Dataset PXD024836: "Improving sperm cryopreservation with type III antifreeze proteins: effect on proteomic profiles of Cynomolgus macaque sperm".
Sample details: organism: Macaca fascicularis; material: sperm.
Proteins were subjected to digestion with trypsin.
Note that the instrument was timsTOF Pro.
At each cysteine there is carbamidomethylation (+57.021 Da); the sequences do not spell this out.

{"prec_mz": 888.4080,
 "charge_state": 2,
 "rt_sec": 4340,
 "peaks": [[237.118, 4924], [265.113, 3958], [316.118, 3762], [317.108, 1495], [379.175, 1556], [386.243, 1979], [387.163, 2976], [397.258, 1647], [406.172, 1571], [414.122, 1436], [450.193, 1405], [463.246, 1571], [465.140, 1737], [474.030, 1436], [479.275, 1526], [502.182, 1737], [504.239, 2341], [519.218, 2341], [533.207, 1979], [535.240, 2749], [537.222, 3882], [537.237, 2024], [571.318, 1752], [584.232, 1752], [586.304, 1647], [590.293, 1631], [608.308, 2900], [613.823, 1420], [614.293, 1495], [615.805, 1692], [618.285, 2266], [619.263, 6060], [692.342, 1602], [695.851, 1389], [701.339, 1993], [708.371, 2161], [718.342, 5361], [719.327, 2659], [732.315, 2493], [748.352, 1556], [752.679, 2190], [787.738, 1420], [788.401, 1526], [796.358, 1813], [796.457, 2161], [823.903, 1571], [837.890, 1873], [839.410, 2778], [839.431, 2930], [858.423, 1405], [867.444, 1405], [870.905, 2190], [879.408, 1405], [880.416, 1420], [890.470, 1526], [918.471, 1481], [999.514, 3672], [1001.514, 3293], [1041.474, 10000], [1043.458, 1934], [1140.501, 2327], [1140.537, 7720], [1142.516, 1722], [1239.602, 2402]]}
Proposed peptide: TYANSVVSDMMVSIMK
Confidence: 0.99
Could also be: n/a
Monoisotopic mass: 1774.8304 Da; Error: -16.3 ppm; Explained intensity: 36%; Measured neutral mass: 1774.801 Da; Residues whose order the peaks leave open: A3-N4, S8-D9, M11-K16
Ions assigned: {"708.371": "y(6)", "839.410": "y(7)", "1041.474": "y(9)", "1140.537": "y(10)", "1239.602": "y(11)", "837.890": "y(15)++", "265.113": "b(2)", "450.193": "b(4)", "537.222": "b(5)", "519.218": "b(5)-H2O", "618.285": "b(6)-H2O", "619.263": "b(6)-NH3", "237.118": "a(2)", "879.408": "precursor-H2O++", "465.140": "internal SDMM"}